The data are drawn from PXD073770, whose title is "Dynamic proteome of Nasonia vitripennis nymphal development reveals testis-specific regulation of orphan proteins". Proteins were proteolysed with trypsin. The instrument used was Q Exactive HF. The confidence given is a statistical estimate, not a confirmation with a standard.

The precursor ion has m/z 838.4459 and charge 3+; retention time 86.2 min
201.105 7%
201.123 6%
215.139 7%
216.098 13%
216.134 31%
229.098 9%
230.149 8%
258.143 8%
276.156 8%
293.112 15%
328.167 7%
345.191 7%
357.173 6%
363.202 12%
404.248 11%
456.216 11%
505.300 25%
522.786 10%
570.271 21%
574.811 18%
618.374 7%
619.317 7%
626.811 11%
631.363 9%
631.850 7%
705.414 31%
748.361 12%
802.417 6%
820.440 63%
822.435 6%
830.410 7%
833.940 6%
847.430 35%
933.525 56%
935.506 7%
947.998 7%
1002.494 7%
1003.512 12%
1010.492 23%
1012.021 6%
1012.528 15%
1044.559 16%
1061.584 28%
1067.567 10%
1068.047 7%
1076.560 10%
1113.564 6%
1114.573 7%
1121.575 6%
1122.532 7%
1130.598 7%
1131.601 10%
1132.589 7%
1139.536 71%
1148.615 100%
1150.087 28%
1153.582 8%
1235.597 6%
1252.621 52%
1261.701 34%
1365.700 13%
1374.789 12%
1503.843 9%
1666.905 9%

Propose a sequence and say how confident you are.
1. SKFQQEVYELLSQLDSITKEK, probability 99%

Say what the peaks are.
276.156 is y2, 404.248 is y3, 505.300 is y4, 618.374 is y5, 705.414 is y6, 820.440 is y7, 933.525 is y8, 1061.584 is y9, 1148.615 is y10, 574.811 is y10^2, 1261.701 is y11, 1374.789 is y12, 1503.843 is y13, 1666.905 is y14, 833.940 is y14^2, 947.998 is y16^2, 1012.021 is y17^2, 216.134 is b2, 363.202 is b3, 619.317 is b5, 748.361 is b6, 847.430 is b7, 1010.492 is b8, 1139.536 is b9, 570.271 is b9^2, 1252.621 is b10, 626.811 is b10^2, 1365.700 is b11, 258.143 is y2-18, 1044.559 is y9-17, 522.786 is y9-17^2, 1130.598 is y10-18, 1131.601 is y10-17, 1003.512 is y17-17^2, 345.191 is b3-18, 830.410 is b7-17, 1235.597 is b10-17, 201.123 is internal-LS, 215.139 is internal-IT, 216.098 is internal-SQ, 230.149 is internal-TK, 293.112 is internal-YE

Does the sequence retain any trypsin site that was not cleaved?
The missed-cleavage count is 2, with no cut after K2 and K19.

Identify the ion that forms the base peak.
The identity of the m/z 1148.615 peak is y10: the last 10 residues (SQLDSITKEK), charge 1+.